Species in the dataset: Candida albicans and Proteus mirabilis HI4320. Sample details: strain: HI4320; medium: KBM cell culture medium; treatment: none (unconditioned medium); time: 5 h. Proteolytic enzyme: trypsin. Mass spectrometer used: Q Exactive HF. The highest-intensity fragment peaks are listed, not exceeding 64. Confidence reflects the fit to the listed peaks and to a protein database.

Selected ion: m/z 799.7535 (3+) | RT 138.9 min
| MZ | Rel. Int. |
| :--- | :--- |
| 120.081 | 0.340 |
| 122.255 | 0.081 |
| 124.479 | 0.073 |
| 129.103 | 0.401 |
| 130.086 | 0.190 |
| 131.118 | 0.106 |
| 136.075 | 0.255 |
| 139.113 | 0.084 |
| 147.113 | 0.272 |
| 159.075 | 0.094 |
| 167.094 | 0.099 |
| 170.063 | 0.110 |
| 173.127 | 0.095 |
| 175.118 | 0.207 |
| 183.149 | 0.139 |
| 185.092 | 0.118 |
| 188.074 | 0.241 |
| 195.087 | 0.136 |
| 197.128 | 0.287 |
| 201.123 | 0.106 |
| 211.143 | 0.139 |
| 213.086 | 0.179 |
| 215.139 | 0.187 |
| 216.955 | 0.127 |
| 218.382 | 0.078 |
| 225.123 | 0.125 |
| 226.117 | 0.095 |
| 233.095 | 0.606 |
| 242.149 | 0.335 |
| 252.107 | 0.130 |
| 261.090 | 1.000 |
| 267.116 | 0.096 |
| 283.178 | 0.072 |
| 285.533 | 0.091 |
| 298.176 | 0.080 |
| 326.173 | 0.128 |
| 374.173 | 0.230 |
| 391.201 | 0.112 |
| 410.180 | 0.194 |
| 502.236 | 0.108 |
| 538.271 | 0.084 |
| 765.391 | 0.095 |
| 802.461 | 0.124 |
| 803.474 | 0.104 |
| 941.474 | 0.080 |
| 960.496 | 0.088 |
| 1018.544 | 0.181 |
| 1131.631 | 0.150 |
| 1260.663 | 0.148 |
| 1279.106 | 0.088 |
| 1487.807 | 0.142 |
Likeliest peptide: MELQITGHNIELTDALRDTVK
P(correct): 90%
PTMs: none; Matched intensity: 41%; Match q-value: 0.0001; From protein: Ribosome hibernation promoting factor (PMI3647, B4EXJ7); Protein's organism: Proteus mirabilis; Stretches of unproven order: M1-E2, I5-H8, N9-I10, T13-V20
Peaks accounted for: 129.103 y1-H2O, 130.086 y1-NH3, 147.113 y1, 233.095 a2, 261.090 b2, 374.173 b3, 410.180 int. TGHN, 502.236 b4, 1018.544 y9, 1131.631 y10, 1260.663 y11, 1487.807 y13